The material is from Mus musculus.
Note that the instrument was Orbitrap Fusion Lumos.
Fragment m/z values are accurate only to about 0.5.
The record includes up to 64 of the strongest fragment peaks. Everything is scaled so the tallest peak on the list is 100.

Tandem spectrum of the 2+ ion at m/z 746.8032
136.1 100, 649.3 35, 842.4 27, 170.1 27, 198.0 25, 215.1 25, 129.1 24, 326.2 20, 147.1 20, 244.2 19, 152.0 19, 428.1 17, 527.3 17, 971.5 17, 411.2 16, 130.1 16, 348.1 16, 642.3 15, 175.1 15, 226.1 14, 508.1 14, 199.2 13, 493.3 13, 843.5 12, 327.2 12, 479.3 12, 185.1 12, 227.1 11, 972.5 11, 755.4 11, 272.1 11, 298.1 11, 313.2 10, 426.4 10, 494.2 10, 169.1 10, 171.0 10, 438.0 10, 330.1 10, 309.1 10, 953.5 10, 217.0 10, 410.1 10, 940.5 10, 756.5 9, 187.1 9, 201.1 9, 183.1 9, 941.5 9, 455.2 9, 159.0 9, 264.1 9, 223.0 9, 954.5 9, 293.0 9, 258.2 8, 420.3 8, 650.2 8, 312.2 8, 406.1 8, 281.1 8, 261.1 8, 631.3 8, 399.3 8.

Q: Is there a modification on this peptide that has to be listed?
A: Yes. Reportable: phosphorylation on S2 and phosphorylation on S11.

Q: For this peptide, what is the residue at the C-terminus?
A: Lysine (K)

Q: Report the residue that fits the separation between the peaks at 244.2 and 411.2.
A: The residue matching the gap of 167.0 is serine (S) with phosphorylation, residue mass 167.0.

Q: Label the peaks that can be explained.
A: y1-18 129.1; y1 147.1; b3-98 198.0; y2-18 226.1; y2 244.2; y3-98 313.2; b4-98 326.2; b4-18 406.1; y3 411.2; y4-98 426.4; b5-98 455.2; y5-98 527.3; y6-98 642.3; y7-98 755.4; y8-98 842.4; y8-98+i 843.5; y8 940.5; y9-98 971.5; y9-98+i 972.5

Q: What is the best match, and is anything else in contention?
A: GS(+79.97)AQESLDTIS(+79.97)PK (confidence 95%)